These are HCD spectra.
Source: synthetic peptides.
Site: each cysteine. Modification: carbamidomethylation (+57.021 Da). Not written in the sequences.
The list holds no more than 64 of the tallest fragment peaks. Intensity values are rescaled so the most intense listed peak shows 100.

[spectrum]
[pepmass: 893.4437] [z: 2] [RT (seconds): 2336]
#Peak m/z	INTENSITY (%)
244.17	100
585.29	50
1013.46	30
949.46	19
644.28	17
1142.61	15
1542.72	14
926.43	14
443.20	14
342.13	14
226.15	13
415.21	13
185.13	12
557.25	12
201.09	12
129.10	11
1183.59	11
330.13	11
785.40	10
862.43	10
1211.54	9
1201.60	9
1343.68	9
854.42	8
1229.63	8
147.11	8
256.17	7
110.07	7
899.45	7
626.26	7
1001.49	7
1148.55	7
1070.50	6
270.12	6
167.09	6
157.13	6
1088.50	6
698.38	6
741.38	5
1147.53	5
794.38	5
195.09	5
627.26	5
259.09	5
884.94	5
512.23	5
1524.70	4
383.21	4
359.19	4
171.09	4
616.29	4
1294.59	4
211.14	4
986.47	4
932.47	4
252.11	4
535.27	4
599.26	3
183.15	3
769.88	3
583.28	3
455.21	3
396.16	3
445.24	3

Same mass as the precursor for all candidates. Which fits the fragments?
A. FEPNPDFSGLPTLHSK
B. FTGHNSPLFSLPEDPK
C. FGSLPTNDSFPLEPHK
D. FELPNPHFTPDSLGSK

B.

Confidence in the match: 99%
Peak identities: 147.11 (y1), 244.17 (y2), 359.19 (y3), 585.29 (y5), 698.38 (y6), 785.40 (y7), 932.47 (y8), 1142.61 (y10), 1229.63 (y11), 1343.68 (y12), 443.20 (b4), 557.25 (b5), 644.28 (b6), 854.42 (b8), 1001.49 (b9), 1088.50 (b10), 1201.60 (b11), 1542.72 (b14), 129.10 (y1-18), 226.15 (y2-18), 626.26 (b6-18), 627.26 (b6-17), 1070.50 (b10-18), 1183.59 (b11-18), 1524.70 (b14-18), 415.21 (a4), 616.29 (a6), 884.94 (precursor-17^2+), 167.09 (GH-28 internal), 183.15 (PL-28 internal), 195.09 (GH internal), 211.14 (PL internal), 252.11 (HN internal), 342.13 (PED internal), 396.16 (GHNS internal), 445.24 (SPLF internal), 455.21 (LPED internal), 110.07 (H immonium)